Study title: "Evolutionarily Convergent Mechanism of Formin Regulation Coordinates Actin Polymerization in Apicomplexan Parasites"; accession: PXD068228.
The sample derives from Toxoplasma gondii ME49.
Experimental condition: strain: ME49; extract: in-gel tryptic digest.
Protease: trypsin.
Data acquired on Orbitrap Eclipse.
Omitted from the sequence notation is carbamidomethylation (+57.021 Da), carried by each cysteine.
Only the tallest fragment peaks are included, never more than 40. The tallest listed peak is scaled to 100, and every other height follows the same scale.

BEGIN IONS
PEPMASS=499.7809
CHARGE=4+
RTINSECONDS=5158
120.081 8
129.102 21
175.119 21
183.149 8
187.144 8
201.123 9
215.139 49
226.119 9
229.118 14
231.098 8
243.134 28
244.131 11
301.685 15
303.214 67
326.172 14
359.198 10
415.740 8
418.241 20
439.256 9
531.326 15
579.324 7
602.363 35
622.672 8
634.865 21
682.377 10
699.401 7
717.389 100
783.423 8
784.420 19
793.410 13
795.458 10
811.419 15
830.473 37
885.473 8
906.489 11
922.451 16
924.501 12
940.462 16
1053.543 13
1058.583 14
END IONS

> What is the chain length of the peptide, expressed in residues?
Its length is 17 residues.

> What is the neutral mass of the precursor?
Take the m/z, subtract 1.00728, multiply what remains by 4, and you get 1995.094 Da.

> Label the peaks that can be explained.
- 175.119: y1
- 303.214: y2
- 418.241: y3
- 531.326: y4
- 602.363: y5
- 301.685: y5++
- 717.389: y6
- 359.198: y6++
- 830.473: y7
- 415.740: y7++
- 1058.583: y9
- 634.865: y11++
- 243.134: b2
- 1053.543: b9
- 215.139: a2
- 201.123: internal LD-CO
- 229.118: internal LD
- 244.131: internal DK
- 326.172: internal PID
- 439.256: internal PIDI

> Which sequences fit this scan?
  IEELDKPIDIIDAIDKR, 99%

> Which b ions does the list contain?
b2 and b9.

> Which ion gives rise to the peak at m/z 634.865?
At m/z 634.865: y11++, corresponding to the last 11 residues (PIDIIDAIDKR), charge 2+.

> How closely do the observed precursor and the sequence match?
Computed m/z 499.7795, giving +2.8 ppm error.

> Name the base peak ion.
At m/z 717.389: y6, corresponding to the last 6 residues (DAIDKR), charge 1+.